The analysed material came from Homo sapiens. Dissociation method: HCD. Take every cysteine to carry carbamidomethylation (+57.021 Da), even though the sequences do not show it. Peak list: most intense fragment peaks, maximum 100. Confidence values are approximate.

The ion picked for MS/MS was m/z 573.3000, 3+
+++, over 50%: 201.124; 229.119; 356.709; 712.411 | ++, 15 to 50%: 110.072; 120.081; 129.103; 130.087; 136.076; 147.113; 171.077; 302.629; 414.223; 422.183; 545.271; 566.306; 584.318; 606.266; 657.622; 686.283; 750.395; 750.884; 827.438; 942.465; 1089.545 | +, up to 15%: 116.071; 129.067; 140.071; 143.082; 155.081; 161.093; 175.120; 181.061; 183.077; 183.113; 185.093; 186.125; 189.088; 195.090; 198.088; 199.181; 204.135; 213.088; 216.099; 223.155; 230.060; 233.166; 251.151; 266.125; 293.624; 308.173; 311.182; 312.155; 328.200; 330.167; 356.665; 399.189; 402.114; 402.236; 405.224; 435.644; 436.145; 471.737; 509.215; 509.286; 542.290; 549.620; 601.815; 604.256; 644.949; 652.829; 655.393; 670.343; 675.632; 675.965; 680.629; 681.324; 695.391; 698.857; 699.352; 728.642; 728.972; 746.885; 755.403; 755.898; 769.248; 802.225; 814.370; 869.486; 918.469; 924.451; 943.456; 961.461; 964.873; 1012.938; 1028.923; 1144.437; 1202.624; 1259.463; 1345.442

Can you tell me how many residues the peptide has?
Peptide length = 16 residues.

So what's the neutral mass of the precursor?
A neutral mass of 1716.878 Da follows from (m/z − 1.00728) × 3.

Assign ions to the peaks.
* 147.11 = y(1)
* 204.14 = y(2)
* 402.24 = y(4)
* 655.39 = y(6)
* 328.20 = y(6)^2
* 712.41 = y(7)
* 356.71 = y(7)^2
* 827.44 = y(8)
* 414.22 = y(8)^2
* 942.47 = y(9)
* 471.74 = y(9)^2
* 1089.55 = y(10)
* 545.27 = y(10)^2
* 1202.62 = y(11)
* 601.82 = y(11)^2
* 670.34 = y(12)^2
* 698.86 = y(13)^2
* 755.40 = y(14)^2
* 549.62 = y(15)^3
* 129.10 = y(1)-H2O
* 130.09 = y(1)-NH3
* 186.13 = y(2)-H2O
* 695.39 = y(7)-NH3
* 405.22 = y(8)-H2O^2
* 924.45 = y(9)-H2O
* 746.89 = y(14)-NH3^2
* 308.17 = HLG internal
* 311.18 = GPR internal
* 509.29 = PRPTG internal
* 110.07 = immonium H
* 120.08 = immonium F
* 699.35 = y(13)^2 isotope
* 755.90 = y(14)^2 isotope

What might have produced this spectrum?
AHLGHIFDDGPRPTGK
Match confidence: 99%
Lower-ranked matches: none close